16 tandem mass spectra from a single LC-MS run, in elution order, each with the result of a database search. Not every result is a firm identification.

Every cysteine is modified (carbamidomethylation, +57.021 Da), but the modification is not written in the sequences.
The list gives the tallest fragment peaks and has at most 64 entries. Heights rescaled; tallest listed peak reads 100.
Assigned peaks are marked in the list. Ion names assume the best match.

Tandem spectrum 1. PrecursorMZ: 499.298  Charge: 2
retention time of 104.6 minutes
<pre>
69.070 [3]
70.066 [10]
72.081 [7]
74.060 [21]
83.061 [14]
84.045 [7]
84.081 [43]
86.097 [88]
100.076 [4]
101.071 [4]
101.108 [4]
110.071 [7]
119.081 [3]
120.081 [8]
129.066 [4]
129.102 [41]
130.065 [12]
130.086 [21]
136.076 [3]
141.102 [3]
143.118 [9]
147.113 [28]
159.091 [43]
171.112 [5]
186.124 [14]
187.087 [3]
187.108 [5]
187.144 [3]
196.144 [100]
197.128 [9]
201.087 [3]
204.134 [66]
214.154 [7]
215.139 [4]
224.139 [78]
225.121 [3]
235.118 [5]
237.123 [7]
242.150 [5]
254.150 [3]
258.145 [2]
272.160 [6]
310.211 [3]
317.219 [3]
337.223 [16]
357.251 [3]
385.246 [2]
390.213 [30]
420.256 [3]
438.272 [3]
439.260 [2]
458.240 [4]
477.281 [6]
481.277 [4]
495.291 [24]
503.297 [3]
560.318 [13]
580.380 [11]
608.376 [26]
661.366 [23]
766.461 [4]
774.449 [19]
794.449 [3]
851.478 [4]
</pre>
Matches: unassigned

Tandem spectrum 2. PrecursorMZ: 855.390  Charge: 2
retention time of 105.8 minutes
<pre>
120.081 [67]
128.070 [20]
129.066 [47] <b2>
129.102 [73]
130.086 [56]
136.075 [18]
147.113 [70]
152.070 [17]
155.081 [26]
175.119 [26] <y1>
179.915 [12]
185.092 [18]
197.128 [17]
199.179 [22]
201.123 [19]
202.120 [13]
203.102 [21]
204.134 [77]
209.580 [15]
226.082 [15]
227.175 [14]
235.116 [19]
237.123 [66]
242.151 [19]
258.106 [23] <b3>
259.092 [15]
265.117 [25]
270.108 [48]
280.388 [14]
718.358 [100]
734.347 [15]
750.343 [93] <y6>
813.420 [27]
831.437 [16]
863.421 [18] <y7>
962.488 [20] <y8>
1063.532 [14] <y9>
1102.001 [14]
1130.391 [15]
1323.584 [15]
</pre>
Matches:
  GAEEMETVIP[Oxidation]TDVM[Oxidation]R - 0.70

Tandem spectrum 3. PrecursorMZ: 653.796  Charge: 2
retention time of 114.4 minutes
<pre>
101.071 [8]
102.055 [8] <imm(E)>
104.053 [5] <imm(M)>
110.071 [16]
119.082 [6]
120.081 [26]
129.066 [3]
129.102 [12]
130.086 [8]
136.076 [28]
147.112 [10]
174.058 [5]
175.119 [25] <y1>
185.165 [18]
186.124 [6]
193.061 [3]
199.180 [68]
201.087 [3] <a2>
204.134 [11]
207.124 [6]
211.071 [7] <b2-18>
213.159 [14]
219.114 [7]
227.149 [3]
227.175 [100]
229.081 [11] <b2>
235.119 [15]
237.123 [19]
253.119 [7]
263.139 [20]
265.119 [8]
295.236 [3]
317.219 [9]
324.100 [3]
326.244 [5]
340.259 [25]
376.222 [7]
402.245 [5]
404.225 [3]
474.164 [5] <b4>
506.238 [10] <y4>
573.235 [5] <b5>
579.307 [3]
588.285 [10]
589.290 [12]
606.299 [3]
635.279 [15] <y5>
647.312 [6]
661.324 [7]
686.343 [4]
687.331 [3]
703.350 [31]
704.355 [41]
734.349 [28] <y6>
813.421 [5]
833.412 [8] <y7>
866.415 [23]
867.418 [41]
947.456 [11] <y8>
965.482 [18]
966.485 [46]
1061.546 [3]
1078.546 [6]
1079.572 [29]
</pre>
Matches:
  [Acetyl]-EGMNVVEAMER - 0.40

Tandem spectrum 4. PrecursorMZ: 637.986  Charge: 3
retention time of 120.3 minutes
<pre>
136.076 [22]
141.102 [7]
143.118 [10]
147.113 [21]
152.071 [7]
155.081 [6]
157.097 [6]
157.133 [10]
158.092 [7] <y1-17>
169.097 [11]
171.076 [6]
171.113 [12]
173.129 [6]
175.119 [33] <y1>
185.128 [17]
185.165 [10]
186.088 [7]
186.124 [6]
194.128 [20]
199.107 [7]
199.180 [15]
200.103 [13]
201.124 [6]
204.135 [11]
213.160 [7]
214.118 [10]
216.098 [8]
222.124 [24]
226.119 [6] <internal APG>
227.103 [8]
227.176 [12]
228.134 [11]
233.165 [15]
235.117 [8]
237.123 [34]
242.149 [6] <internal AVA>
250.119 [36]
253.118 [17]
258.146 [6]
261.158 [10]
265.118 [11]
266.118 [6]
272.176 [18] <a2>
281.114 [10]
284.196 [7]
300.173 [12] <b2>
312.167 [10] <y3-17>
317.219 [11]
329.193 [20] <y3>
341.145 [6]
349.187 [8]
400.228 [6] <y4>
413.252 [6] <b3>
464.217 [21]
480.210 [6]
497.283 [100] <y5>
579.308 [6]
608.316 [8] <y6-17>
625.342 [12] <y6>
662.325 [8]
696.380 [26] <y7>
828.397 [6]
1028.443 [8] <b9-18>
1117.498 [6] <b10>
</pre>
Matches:
  WILAQ[Deamidated]CGDTAVAQPAPGR - 0.70
  WILAQCGDTAVAQPAPGR picked at isotope +1 - 0.25

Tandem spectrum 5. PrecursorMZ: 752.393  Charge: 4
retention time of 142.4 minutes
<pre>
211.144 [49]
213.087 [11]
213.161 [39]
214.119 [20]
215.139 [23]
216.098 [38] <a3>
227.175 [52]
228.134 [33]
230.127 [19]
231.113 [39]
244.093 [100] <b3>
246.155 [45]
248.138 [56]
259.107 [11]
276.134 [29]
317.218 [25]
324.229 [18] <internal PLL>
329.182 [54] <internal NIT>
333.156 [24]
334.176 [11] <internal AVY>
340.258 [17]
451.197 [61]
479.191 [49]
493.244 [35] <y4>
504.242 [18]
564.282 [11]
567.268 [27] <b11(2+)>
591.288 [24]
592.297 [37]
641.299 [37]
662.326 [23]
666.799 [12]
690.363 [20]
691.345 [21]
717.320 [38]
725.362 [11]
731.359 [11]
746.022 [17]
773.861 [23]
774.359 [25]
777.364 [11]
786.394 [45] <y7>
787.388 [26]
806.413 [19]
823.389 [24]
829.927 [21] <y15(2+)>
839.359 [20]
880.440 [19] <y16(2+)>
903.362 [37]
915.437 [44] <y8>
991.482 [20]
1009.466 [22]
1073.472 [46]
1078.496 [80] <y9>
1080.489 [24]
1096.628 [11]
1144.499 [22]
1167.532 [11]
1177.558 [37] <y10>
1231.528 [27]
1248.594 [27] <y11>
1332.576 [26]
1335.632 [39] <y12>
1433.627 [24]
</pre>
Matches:
  GADINAPDKHNITPLLSAVYEGHVSCVK picked at isotope +1 - 0.90
Modified residues: only the fixed ones
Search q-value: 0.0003
Stretches of unproven order: G1-D3, I4-N11, P14-L16, G22-V24, S25-K28

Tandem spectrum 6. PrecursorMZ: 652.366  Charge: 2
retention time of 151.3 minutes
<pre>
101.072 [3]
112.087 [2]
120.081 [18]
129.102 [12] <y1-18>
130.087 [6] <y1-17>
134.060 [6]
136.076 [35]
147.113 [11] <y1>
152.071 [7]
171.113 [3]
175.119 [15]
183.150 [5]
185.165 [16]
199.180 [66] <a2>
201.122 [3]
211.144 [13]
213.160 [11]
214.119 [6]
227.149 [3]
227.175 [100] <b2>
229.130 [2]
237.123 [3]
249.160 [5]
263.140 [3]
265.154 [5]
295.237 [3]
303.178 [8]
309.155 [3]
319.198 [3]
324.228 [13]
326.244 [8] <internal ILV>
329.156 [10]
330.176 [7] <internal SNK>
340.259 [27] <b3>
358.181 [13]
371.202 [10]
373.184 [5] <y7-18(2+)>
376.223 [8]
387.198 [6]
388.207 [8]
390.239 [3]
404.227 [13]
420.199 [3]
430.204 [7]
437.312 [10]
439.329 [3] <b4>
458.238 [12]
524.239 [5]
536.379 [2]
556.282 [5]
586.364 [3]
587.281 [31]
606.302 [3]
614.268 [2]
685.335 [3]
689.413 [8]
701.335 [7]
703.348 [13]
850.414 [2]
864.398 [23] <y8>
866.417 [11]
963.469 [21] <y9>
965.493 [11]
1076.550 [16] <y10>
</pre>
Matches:
  IILVTDSNKDGK picked at isotope +1 - 0.45

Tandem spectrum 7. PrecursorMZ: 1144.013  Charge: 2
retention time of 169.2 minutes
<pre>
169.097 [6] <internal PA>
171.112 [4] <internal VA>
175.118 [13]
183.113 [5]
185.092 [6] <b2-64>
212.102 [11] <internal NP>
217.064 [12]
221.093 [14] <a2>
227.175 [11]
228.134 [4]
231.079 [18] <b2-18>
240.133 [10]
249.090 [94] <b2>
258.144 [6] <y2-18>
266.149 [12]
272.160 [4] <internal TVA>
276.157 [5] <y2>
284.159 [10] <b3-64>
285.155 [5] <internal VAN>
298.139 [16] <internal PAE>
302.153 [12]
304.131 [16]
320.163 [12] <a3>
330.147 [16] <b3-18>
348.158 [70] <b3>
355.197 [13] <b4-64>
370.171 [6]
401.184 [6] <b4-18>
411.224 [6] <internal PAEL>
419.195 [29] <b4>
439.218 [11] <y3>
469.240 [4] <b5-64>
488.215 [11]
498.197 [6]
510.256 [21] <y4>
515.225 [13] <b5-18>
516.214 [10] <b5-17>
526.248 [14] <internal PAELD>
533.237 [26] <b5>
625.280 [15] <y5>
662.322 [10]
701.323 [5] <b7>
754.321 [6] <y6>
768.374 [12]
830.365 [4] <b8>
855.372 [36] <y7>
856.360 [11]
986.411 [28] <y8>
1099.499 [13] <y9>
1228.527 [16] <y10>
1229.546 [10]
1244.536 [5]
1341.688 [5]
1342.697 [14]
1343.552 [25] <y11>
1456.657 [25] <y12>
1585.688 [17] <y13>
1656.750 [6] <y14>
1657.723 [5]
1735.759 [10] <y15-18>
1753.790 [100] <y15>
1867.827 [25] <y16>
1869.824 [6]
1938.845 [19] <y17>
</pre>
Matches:
  M[Oxidation]TVANPAELDELMTEDAYEK picked at isotope +1 - 0.99
Modified residues: oxidation on M1
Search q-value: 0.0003
Stretches of unproven order: M1-T2, E19-K20

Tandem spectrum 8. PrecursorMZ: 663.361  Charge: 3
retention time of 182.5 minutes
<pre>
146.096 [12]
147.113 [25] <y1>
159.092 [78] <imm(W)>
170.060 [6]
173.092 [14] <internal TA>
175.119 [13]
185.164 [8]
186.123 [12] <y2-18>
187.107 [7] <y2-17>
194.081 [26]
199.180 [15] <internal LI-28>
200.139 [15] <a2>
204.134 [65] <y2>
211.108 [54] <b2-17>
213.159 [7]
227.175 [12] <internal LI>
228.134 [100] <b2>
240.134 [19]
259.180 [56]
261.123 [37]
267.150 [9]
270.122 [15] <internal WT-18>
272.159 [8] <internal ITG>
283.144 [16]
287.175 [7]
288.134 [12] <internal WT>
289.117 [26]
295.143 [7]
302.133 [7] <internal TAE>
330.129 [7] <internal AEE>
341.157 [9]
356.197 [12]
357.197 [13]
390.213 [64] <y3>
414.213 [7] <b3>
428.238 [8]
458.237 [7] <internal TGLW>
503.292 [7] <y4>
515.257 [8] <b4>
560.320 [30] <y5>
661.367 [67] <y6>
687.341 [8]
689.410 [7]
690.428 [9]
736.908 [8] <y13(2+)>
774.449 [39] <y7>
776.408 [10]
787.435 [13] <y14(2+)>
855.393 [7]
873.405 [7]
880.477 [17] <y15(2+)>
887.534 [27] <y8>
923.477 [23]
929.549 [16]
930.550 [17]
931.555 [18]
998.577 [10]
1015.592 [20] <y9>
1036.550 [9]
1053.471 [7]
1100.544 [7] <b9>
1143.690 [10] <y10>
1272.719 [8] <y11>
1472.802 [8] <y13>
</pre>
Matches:
  VQWTAEEKQLITGLWGK picked at isotope +1 - 0.99
Modified residues: none
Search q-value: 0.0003
Stretches of unproven order: V1-Q2, A5-E6

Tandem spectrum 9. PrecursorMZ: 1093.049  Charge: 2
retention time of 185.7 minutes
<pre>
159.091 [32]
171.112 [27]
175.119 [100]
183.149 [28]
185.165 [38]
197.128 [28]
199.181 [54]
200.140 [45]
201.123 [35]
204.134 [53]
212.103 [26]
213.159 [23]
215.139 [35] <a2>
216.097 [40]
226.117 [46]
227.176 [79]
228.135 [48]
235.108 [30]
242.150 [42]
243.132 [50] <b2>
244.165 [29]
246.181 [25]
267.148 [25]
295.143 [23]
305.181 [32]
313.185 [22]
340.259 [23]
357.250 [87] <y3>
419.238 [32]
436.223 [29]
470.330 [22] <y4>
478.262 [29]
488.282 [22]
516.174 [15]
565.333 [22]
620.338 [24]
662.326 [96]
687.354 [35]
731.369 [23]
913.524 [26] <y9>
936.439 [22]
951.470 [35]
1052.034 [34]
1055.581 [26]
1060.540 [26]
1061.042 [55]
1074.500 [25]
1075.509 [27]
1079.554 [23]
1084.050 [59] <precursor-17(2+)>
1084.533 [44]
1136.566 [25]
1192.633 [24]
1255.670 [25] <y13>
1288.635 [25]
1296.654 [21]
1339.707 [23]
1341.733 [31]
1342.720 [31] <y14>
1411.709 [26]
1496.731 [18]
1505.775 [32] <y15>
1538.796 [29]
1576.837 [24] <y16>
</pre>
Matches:
  IEYAMAYSQ[Deamidated]AAAGALSDIPLK picked at isotope +1 - 0.55

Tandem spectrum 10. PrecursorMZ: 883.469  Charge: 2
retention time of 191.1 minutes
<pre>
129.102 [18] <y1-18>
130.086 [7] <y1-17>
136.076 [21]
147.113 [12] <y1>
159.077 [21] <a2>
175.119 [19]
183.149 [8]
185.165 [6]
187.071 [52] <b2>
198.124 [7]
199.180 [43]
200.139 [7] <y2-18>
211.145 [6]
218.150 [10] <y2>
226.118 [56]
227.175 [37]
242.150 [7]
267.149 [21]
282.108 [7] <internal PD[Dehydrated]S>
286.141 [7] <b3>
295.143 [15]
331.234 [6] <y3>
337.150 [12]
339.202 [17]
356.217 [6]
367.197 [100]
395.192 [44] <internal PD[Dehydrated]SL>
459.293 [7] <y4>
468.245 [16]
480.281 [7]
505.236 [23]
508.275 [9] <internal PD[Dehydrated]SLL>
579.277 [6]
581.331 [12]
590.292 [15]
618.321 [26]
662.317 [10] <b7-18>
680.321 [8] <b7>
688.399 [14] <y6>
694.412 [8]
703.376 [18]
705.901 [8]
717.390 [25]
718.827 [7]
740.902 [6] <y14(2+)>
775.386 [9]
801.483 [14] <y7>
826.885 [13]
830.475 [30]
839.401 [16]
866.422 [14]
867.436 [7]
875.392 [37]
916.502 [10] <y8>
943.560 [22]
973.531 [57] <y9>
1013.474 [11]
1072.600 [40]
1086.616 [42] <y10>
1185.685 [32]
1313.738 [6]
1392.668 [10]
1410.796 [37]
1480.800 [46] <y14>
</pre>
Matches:
  DAVPD[Dehydrated]SLLGDLTQQLAK - 0.70
  DAVPDS[Dehydrated]LLGDLTQQLAK - 0.20

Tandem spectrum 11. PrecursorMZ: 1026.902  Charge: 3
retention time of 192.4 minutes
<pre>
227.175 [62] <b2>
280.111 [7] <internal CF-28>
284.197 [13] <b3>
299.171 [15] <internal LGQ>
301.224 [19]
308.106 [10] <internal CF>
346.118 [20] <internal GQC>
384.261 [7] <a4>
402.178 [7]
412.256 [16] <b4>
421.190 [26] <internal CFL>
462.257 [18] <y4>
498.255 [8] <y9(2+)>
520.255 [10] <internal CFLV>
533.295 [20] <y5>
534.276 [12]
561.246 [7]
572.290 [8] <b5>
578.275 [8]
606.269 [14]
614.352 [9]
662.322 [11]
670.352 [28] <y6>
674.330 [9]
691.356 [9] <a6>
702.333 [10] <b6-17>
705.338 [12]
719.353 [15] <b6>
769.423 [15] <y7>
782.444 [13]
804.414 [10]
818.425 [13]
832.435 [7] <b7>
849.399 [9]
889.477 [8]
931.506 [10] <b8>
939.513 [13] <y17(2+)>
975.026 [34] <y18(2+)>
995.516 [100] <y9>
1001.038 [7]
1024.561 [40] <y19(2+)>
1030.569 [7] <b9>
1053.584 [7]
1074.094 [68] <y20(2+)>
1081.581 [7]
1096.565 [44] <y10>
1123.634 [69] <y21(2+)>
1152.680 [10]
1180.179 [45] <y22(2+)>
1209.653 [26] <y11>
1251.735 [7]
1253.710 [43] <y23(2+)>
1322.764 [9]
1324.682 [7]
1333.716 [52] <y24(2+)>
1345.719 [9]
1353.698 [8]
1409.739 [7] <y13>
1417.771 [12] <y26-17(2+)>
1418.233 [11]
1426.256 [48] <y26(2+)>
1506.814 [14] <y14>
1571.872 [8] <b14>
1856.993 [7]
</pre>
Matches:
  LLGQCFLVVVATRNPSLLTPEVHASLDK picked at isotope +1 - 0.99
Modified residues: only the fixed ones
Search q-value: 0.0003
Stretches of unproven order: T12-N14, S16-L17, P20-E21, S25-K28

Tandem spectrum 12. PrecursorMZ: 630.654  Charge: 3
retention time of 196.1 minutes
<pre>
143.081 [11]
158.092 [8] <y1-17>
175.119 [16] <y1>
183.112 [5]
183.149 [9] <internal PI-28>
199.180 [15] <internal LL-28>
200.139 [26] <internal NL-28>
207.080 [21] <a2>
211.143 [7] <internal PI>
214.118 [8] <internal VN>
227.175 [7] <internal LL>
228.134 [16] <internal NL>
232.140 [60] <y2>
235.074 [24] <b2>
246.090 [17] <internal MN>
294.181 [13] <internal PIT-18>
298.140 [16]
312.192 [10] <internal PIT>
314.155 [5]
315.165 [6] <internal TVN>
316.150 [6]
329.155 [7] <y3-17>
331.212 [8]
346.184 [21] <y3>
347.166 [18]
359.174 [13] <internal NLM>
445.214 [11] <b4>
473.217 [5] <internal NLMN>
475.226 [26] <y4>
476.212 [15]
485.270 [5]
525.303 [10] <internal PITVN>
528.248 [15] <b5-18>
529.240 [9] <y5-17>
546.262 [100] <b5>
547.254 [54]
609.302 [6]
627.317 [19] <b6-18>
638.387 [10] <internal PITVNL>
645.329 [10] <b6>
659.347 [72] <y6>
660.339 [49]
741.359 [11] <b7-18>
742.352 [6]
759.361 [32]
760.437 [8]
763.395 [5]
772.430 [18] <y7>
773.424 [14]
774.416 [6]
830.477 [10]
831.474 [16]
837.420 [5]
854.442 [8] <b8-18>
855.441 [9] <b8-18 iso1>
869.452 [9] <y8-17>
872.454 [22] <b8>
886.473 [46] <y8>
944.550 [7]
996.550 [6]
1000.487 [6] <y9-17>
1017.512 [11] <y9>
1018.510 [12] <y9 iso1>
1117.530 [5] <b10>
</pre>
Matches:
  M[Oxidation]SPITVNLMNLLAENGR picked at isotope +1 - 0.45
  M[Oxidation]SPITVNLMNLLAEN[Deamidated]GR - 0.20
  M[Oxidation]SPLTVNLMNLLAEN[Deamidated]GR - 0.20

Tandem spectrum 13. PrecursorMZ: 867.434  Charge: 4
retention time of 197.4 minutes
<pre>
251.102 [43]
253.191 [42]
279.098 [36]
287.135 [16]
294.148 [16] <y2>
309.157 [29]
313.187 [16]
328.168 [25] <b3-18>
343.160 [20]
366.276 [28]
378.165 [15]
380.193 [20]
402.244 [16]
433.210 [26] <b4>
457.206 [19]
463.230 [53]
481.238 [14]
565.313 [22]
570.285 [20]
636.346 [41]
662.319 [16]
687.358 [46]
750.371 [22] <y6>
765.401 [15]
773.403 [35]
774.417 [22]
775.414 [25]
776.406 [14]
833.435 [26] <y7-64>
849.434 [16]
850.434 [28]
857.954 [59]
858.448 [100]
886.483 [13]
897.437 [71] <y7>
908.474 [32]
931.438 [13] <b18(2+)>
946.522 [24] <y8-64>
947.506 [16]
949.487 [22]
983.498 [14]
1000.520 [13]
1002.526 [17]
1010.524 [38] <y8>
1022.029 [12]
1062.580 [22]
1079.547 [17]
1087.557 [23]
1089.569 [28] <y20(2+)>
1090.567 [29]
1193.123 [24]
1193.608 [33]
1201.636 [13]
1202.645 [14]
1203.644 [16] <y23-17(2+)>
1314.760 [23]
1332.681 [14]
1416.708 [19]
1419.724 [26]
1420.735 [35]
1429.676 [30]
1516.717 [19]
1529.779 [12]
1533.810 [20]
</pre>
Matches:
  MTISPDYAYGSTGHPGIIPPNATLIFDVELM[Oxidation]K picked at isotope +2 - 0.55

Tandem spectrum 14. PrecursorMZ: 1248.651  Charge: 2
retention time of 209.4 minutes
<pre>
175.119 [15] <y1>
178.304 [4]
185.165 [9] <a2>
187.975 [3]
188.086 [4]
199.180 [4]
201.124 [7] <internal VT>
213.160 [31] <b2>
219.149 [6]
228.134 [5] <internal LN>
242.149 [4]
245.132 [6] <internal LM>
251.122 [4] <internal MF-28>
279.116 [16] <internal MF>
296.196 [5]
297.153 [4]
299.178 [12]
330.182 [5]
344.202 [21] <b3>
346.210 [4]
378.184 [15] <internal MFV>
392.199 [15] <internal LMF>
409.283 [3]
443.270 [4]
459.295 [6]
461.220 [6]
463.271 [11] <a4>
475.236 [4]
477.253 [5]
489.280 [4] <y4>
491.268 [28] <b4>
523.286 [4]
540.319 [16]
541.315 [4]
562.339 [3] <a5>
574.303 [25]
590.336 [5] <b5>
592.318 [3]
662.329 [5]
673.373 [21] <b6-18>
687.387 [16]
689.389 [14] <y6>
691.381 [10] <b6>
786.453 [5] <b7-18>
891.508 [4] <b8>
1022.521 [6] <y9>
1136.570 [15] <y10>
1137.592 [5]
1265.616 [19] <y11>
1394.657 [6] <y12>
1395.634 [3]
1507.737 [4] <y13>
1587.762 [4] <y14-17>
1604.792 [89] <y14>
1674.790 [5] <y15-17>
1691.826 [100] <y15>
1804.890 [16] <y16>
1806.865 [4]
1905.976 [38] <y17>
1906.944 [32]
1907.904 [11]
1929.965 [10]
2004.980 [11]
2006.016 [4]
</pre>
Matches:
  VLMFVTISPLEENFGESLNSLR picked at isotope +1 - 0.99
Modified residues: none
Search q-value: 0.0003
Stretches of unproven order: V1-L2, F14-E16, S17-L18, N19-L21

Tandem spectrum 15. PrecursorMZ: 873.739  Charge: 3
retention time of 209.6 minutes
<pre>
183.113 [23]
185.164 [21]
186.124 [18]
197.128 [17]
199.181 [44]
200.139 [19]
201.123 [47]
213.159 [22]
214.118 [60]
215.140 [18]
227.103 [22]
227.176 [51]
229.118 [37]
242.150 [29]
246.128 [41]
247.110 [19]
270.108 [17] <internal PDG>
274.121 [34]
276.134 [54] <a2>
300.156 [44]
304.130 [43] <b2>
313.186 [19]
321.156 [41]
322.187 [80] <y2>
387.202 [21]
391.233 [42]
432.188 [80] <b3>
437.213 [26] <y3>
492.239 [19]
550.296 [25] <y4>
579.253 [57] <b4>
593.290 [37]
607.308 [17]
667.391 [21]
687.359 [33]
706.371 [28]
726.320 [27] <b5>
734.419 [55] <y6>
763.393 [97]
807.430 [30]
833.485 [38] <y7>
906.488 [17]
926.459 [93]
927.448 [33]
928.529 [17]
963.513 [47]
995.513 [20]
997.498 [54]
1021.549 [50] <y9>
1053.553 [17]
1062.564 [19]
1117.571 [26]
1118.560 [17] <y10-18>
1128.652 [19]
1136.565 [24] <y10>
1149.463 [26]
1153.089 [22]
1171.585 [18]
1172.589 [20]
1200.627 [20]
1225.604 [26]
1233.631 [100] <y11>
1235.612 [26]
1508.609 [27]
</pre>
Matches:
  [Delta:H(2)C(2)]-NYQFFVGENM[Oxidation]NPDGMVALLDFR - 0.90
Modified residues: an acetaldehyde adduct on the N-terminus and oxidation on M10
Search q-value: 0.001
Stretches of unproven order: N1-Y2, V6-N11, G14-M15, A17-L18, F21-R22

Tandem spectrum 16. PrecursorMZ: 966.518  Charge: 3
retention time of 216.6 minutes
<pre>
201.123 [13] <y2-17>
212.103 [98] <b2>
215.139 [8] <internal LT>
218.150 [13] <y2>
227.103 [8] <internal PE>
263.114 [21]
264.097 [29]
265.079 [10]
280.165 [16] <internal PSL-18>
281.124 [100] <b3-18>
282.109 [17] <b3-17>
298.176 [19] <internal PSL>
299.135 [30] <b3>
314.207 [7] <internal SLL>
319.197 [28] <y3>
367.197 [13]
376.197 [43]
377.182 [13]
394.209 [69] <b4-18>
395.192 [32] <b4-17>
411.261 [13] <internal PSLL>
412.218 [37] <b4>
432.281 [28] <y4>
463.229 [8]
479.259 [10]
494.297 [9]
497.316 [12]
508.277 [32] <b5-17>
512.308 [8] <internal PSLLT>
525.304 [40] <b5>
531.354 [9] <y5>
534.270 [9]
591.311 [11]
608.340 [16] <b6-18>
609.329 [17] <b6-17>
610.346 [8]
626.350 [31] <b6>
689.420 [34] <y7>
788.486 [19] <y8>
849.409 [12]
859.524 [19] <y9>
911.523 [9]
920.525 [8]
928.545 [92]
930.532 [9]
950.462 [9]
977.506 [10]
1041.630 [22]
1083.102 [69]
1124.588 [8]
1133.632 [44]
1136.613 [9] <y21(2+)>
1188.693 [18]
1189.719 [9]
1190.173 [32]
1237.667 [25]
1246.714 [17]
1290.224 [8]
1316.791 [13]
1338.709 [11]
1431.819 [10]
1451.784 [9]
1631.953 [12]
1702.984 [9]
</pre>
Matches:
  NPSLLTPEVH[Oxidation]ASLDKFLCAVGTVLTAK - 0.20
  NPSLLTP[Oxidation]EVHASLDKFLCAVGTVLTAK - 0.15

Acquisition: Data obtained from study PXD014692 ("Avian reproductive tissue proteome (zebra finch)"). The sample is from Taeniopygia guttata. Experimental condition: run type: fraction series; extract: RIPA buffer protein extract, SDS-PAGE in-gel tryptic digest. The peptides come from proteins digested with trypsin. Fragmentation was carried out by HCD, with Q Exactive as the instrument.